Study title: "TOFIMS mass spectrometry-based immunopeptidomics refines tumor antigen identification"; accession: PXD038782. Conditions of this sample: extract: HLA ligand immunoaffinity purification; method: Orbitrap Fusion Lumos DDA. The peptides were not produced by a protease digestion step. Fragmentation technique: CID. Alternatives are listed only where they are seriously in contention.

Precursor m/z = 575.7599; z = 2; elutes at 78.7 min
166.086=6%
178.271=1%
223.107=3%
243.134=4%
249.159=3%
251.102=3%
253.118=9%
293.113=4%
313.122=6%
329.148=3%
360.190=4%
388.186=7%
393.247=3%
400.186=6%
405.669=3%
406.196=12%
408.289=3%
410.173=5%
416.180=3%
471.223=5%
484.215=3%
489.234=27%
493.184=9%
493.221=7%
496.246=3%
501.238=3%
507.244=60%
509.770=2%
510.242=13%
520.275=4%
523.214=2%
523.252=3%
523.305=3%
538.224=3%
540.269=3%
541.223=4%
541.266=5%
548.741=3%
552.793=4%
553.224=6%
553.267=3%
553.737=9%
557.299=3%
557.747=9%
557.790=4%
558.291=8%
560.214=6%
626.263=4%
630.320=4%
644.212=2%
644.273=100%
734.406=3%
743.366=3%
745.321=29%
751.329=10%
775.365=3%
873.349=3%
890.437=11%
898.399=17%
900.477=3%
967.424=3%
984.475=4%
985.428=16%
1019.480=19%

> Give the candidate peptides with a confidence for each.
{"EYITPM[Oxidation]FSF": 0.99}

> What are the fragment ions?
644.273: y5, 507.244: b4, 745.321: y6, 489.234: b4-H2O, 898.399: b7, 985.428: b8, 406.196: b3, 751.329: b6, 253.118: y2, 388.186: b3-H2O, 166.086: y1, 400.186: y3, 293.113: b2, 626.263: y5-H2O, 967.424: b8-H2O

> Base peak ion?
m/z 644.273 is assigned as y5, that is, the last 5 residues (PMFSF), charge 1+.

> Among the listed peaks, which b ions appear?
b2, b3, b4, b6, b7 and b8.

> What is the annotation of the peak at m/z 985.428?
The signal at m/z 985.428 corresponds to b8, namely the first 8 residues (EYITPMFS), charge 1+.